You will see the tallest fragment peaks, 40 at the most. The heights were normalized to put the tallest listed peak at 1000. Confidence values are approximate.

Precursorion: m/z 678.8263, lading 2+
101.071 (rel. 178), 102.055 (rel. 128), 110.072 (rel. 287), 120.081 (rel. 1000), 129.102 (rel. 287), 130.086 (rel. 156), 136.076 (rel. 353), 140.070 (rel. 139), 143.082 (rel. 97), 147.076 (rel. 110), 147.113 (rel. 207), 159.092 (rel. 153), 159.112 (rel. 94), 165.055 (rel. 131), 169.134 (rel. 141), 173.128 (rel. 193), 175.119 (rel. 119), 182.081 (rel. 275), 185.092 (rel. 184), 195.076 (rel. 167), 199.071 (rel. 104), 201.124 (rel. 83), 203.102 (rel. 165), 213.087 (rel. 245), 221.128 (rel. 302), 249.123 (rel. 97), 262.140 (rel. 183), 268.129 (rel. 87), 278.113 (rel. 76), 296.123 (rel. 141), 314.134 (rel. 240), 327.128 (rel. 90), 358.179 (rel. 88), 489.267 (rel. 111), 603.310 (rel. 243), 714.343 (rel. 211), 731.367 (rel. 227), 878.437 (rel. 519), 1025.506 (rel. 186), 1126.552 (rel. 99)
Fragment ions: imm(Q) (101.071) | a_1+ (102.055) | imm(F) (120.081) | y_1-H2O+ (129.102) | y_1-NH3+ (130.086) | y_1+ (147.113) | a_2+ (203.102) | b_2-H2O+ (213.087) | TF-CO internal (221.128) | TF internal (249.123) | y_2+ (262.140) | b_3-H2O+ (314.134) | y_4+ (489.267) | y_5+ (603.310) | y_6-NH3+ (714.343) | y_6+ (731.367) | y_7+ (878.437) | y_8+ (1025.506) | y_9+ (1126.552)
Ranked matches:
1. ETTFFQNNLDK - near certain
Chemical formula: C60H89N15O21; Calculated monoisotopic mass: 1355.6357 Da; Matched intensity: 61%; Cleavages seen: 8 of 10

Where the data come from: The sample was taken from Drosophila melanogaster. Protease used: trypsin. How were the spectra acquired? On Q Exactive, using HCD.